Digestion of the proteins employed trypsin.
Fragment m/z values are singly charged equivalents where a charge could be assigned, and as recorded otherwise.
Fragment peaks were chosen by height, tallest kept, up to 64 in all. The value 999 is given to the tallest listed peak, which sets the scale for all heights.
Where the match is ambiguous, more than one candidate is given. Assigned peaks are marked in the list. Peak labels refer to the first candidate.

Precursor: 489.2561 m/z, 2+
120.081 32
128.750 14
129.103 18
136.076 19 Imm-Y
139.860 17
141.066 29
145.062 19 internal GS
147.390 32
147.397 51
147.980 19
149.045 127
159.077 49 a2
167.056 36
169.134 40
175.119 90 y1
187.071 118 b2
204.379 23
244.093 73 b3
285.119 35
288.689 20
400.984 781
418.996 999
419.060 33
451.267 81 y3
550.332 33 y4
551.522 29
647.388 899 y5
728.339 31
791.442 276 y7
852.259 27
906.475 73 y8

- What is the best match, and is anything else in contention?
  ADGSPVYLR (prob. 0.99)

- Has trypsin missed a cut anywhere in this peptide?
  None.

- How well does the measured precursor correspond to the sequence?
  -0.2 ppm, based on a calculated m/z of 489.2562.